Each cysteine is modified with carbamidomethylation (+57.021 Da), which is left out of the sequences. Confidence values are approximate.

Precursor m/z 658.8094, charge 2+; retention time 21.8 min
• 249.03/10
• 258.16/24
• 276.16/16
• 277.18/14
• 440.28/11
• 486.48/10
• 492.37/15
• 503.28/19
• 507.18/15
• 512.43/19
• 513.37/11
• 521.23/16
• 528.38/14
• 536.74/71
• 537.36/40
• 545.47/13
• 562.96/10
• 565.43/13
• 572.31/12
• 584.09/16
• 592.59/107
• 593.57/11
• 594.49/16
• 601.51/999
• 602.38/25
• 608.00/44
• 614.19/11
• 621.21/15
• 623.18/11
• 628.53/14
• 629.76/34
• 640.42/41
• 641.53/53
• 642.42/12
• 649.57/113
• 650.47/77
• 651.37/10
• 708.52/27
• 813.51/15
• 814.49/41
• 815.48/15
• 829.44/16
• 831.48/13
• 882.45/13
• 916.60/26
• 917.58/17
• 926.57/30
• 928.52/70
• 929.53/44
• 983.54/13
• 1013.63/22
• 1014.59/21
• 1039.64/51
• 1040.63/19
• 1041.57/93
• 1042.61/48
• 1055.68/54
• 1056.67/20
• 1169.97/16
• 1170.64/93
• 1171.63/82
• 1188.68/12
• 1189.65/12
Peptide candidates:
1. DERSYYNLEK, probability 0.99
Chemical formula: C57H85N15O21; Monoisotopic mass: 1315.6044 Da; Precursor mass error: -0.2 ppm; Bonds covered: 6 of 9; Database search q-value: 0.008; Taxon: Bacillus subtilis; Neutral mass: 1315.604 Da; Order not shown by the fragments: E2-R3, S4-Y6
What each peak is: 592.59 y9-H2O²⁺; 601.51 y9²⁺; 814.49 b6; 815.48 b6 M+1; 916.60 y7; 917.58 y7 M+1; 928.52 b7; 929.53 b7 M+1; 1013.63 a8; 1041.57 b8; 1042.61 b8 M+1; 1055.68 y8-NH3; 1056.67 y8-NH3 M+1; 1170.64 b9; 1171.63 b9 M+1

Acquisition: The origin of the sample is Bacillus subtilis subsp. subtilis str. 168. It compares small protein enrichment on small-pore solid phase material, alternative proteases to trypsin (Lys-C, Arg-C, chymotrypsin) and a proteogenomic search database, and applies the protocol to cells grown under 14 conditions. Experimental condition: strain: 168 trp+; material: cells (intracellular proteins); extract: Lys-C digest; method: LTQ Orbitrap Elite, CID. The protease here was trypsin. These are CID spectra. Fragment m/z values are accurate only to about 0.5.